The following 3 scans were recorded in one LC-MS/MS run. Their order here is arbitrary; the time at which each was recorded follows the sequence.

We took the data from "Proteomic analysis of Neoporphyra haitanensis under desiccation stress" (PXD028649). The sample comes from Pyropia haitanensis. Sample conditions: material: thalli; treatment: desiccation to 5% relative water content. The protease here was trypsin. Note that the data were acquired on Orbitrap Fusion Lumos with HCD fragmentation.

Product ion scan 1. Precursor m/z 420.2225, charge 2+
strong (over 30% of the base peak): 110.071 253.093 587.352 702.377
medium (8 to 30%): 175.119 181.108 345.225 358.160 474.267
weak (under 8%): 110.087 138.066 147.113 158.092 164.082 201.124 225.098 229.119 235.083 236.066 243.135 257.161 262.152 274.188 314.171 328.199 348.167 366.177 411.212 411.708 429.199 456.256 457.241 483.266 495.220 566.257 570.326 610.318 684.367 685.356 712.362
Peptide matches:
  HDIEAVR (prob. 0.99)
Peak labels:
| m/z | ion |
|---|---|
| 110.071 | imm. H |
| 702.377 | y6 |
| 587.352 | y5 |
| 253.093 | b2 |
| 175.119 | y1 |
| 345.225 | y3 |
| 474.267 | y4 |
| 358.160 | internal-DIE |
| 429.199 | internal-DIEA |
| 257.161 | y2-NH3 |
| 348.167 | b3-H2O |
| 566.257 | b5 |
| 328.199 | y3-NH3 |
| 158.092 | y1-NH3 |
| 495.220 | b4 |
| 229.119 | internal-DI |
| 201.124 | internal-DI-CO |
| 314.171 | internal-IEA |
| 366.177 | b3 |
| 235.083 | b2-H2O |
| 685.356 | y6-NH3 |
| 243.135 | internal-IE |
| 411.708 | precursor-NH3++ |
| 457.241 | y4-NH3 |
| 684.367 | y6-H2O |
| 274.188 | y2 |
| 570.326 | y5-NH3 |
| 456.256 | y4-H2O |
| 225.098 | a2 |
Elution time: 8.3 minutes

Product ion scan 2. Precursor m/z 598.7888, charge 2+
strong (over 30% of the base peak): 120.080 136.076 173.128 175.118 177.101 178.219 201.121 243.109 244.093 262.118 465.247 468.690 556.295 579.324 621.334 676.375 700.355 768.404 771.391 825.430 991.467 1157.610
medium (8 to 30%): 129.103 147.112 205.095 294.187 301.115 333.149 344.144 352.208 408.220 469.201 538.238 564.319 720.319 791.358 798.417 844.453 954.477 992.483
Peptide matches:
  AGNEGFGVGNFK (prob. 0.99)
Peak labels:
| m/z | ion |
|---|---|
| 825.430 | y8 |
| 621.334 | y6 |
| 465.247 | y4 |
| 120.080 | imm. F |
| 768.404 | y7 |
| 243.109 | b3 |
| 262.118 | internal-GFG |
| 954.477 | y9 |
| 147.112 | y1 |
| 564.319 | y5 |
| 408.220 | y3 |
| 129.103 | y1-H2O |
| 301.115 | internal-GNE |
| 294.187 | y2 |
Elution time: 29.4 minutes

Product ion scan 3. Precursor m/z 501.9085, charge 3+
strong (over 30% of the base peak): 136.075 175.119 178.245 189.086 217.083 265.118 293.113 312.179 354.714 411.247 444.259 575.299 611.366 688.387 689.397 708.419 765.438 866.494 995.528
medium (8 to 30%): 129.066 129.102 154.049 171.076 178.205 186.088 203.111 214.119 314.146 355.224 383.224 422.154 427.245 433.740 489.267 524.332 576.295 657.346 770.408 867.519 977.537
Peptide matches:
  SEYEETGPSIVHR (prob. 0.99)
Peak labels:
| m/z | ion |
|---|---|
| 189.086 | a2 |
| 765.438 | y7 |
| 136.075 | imm. Y |
| 217.083 | b2 |
| 866.494 | y8 |
| 708.419 | y6 |
| 411.247 | y3 |
| 995.528 | y9 |
| 293.113 | internal-EY |
| 265.118 | internal-EY-CO |
| 175.119 | y1 |
| 611.366 | y5 |
| 354.714 | y6++ |
| 312.179 | y2 |
| 524.332 | y4 |
| 383.224 | y7++ |
| 489.267 | y9-H2O++ |
| 422.154 | internal-EYE |
| 433.740 | y8++ |
Elution time: 15.3 minutes